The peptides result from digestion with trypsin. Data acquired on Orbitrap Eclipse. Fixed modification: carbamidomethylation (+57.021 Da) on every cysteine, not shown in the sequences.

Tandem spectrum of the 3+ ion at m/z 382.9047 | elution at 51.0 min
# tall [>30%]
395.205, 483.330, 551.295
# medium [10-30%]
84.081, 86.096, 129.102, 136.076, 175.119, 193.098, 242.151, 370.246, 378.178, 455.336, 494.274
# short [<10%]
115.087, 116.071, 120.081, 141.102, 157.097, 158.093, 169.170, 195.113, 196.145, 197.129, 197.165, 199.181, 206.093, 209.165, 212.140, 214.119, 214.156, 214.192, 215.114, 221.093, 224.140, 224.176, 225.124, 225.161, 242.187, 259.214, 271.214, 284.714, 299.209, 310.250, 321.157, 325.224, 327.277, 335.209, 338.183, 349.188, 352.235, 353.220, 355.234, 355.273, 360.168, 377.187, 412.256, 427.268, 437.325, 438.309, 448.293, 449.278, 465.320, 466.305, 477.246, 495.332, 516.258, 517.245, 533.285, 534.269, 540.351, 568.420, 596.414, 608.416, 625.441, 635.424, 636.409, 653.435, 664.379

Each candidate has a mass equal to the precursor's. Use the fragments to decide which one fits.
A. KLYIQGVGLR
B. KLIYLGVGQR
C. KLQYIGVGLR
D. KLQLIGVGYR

D, that is, KLQLIGVGYR. b and y ions with a match: 2 for A, 3 for B, 3 for C and 11 for D.

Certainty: 0.99
Assigned peaks: 84.08 Imm-K-NH3, 86.10 Imm-L/I, 129.10 internal-GV-CO, 136.08 Imm-Y, 157.10 internal-GV, 158.09 y1-NH3, 175.12 y1, 193.10 internal-GY-CO, 214.12 internal-GVG, 214.16 internal-LQ-CO, 214.19 a2, 221.09 internal-GY, 224.18 b2-H2O, 225.16 b2-NH3, 242.15 internal-LQ, 242.19 b2, 321.16 y2-NH3, 338.18 y2, 352.24 b3-H2O, 353.22 b3-NH3, 355.23 internal-LQL, 370.25 b3, 378.18 y3-NH3, 395.21 y3, 412.26 internal-QLIG, 455.34 a4, 465.32 b4-H2O, 466.31 b4-NH3, 477.25 y4-NH3, 483.33 b4, 494.27 y4, 534.27 y5-NH3, 551.30 y5, 568.42 a5, 596.41 b5, 625.44 a6, 635.42 b6-H2O, 636.41 b6-NH3, 653.44 b6, 664.38 y6